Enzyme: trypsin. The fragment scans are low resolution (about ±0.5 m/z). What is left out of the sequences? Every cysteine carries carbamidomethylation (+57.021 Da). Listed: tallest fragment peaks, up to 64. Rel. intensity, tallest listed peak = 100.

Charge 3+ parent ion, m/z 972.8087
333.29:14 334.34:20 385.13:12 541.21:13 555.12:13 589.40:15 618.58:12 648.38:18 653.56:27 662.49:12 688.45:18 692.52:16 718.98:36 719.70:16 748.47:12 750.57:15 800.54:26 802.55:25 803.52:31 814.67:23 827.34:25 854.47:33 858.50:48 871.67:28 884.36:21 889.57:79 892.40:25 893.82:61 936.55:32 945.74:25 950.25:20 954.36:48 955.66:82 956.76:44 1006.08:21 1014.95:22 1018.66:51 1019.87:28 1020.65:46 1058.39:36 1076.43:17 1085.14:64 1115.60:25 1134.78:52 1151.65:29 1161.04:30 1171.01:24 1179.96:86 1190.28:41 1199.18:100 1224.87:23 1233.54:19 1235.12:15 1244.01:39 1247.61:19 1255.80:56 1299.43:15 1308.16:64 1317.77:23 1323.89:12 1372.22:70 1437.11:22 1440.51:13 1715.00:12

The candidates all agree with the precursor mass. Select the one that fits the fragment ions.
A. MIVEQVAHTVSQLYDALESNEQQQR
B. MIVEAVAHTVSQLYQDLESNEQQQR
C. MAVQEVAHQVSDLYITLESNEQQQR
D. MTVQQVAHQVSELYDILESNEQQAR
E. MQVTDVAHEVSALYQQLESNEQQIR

Choose A, MIVEQVAHTVSQLYDALESNEQQQR. Matching the b and y ions to the spectrum gives 19 for A, 10 for B, 12 for C, 2 for D and 1 for E.

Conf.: firm
Peak identities:
m/z 541.21: y4-H2O
m/z 555.12: b10^2
m/z 653.56: b12-H2O^2
m/z 662.49: b12^2
m/z 688.45: y5
m/z 718.98: b13^2
m/z 800.54: b14^2
m/z 802.55: y6
m/z 884.36: b16-H2O^2
m/z 889.57: y7
m/z 893.82: b16^2
m/z 950.25: b17^2
m/z 954.36: y16^2
m/z 1014.95: b18^2
m/z 1018.66: y8
m/z 1058.39: b19^2
m/z 1171.01: b21-NH3^2 or b21-H2O^2
m/z 1179.96: b21^2
m/z 1244.01: b22^2
m/z 1317.77: y11
m/z 1323.89: b12
m/z 1715.00: b15